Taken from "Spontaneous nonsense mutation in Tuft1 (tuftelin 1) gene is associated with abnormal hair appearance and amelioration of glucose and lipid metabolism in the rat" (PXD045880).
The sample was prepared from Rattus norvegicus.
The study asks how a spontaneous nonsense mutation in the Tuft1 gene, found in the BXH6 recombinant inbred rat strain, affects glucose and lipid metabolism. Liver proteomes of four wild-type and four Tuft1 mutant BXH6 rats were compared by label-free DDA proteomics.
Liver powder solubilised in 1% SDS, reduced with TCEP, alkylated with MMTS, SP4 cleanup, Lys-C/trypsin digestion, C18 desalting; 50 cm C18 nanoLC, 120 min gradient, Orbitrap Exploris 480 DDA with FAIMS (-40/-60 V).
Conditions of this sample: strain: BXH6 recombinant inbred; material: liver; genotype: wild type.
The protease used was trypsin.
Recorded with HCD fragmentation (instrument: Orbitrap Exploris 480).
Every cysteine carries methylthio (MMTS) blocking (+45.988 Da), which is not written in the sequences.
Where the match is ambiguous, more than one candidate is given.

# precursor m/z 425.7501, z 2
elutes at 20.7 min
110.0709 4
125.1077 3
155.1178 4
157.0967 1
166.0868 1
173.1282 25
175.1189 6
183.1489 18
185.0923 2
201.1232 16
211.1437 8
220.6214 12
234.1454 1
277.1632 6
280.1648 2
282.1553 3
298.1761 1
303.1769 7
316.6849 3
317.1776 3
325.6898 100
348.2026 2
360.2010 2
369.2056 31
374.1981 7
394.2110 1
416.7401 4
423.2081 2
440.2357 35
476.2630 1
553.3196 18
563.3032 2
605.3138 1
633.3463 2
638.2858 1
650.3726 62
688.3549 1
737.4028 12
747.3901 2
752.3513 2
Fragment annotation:
110.0709 → imm H
157.0967 → internal SP-CO
173.1282 → a_2
175.1189 → y_1
183.1489 → internal PL-CO
185.0923 → internal SP
201.1232 → b_2
211.1437 → internal PL
277.1632 → y_4++
280.1648 → b_3-H2O
298.1761 → b_3
303.1769 → y_2
317.1776 → y_5-NH3++
325.6898 → y_5++
348.2026 → internal PLH
360.2010 → y_6-H2O++
369.2056 → y_6++
416.7401 → prec-H2O++
423.2081 → y_3-NH3
440.2357 → y_3
476.2630 → internal PLHQ
553.3196 → y_4
633.3463 → y_5-NH3
650.3726 → y_5
737.4028 → y_6
Peptide: LSPLHQR [99%]
Formula: C37H63N13O10
Mass error: +4.2 ppm
Backbone bonds with an ion: 6 of 6
Protein: Proteasome subunit beta type-9 (Psmb9, P28077)
Protein positions: 54-60
Organism: Rattus norvegicus
Stretches of unproven order: none